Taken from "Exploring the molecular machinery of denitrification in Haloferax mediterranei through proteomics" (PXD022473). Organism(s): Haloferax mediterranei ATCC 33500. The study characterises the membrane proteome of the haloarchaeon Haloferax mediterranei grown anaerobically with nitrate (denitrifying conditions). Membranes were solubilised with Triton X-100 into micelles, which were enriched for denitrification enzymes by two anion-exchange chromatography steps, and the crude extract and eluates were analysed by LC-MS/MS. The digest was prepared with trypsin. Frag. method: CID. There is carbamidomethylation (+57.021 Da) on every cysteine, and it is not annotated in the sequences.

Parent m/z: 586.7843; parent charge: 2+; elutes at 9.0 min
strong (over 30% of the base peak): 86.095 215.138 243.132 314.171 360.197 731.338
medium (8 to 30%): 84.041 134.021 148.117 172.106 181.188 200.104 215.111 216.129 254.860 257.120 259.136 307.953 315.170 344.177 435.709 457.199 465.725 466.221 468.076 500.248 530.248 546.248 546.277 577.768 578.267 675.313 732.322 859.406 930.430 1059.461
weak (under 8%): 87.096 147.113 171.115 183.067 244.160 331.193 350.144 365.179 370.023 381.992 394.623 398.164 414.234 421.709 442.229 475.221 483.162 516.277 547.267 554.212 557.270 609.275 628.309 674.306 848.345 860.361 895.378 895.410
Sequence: IEAQGQADANR, 0.99
Modifications: none | Calculated monoisotopic mass: 1171.5582 Da | Precursor error: -3.5 ppm | Share of listed intensity explained: 54% | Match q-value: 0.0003 | Protein: Membrane protease subunit, stomatin/prohibitin (hflC, I3R0Y1) | Protein positions: 241-251
Marked peaks: 86.095: L/I immonium, 215.138: a2, 243.132: b2, 314.171: b3, 360.197: y3, 414.234: a4, 442.229: b4, 457.199: y9-NH3^2, 465.725: y9^2, 475.221: y4, 530.248: y10^2, 577.768: prec-H2O^2, 578.267: prec-NH3^2, 674.306: y6, 731.338: y7, 859.406: y8, 930.430: y9, 1059.461: y10